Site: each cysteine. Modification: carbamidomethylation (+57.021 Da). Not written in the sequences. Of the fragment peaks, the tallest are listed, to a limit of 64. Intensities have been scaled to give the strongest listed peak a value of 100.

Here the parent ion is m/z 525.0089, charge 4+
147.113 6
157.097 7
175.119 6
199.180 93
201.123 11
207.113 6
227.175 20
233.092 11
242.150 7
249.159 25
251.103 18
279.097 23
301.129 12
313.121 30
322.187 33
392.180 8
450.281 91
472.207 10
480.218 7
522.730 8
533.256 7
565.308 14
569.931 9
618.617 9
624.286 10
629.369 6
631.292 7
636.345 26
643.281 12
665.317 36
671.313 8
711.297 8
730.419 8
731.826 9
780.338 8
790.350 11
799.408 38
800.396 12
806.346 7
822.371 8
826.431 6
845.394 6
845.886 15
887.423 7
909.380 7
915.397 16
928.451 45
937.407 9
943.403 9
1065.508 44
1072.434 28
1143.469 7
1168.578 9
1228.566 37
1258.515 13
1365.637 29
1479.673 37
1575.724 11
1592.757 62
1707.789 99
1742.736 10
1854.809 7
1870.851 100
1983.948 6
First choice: LLYDLNHYHEYADFRK, 0.99
Modifications: none | Precursor error: -2.4 ppm | Cleavages seen: 14 of 15 | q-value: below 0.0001 | Source protein: Amidase domain-containing protein (SMACR_06652, A0A8S8ZT50) | Position in protein: 333-348 | Measured neutral mass: 2096.006 Da | Order not fixed by the main ion series: F14-R15
Marked peaks: 147.113 y1, 199.180 a2, 227.175 b2, 251.103 int(YD-CO), 279.097 int(YD), 301.129 int(HY), 392.180 int(LYD), 450.281 y3, 480.218 int(DLNH), 533.256 y8 2+, 565.308 y4, 569.931 y13 3+, 624.286 y14 3+, 636.345 y5, 731.826 y11-NH3 2+, 799.408 y6, 845.394 y13-H2O 2+, 845.886 y13-NH3 2+, 928.451 y7, 1065.508 y8, 1228.566 y9, 1365.637 y10, 1479.673 y11, 1575.724 y12-NH3, 1592.757 y12, 1707.789 y13, 1870.851 y14, 1983.948 y15

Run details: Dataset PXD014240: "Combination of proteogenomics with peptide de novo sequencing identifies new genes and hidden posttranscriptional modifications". The analysed material came from Sordaria macrospora. Sample conditions: strain: R19027 (wild type); genotype: wild type; genome: PRJNA391581; material: mycelium; time: 7 days; medium: BMM liquid medium; method: trypsin digestion, pH 8. Digestion of the proteins employed trypsin.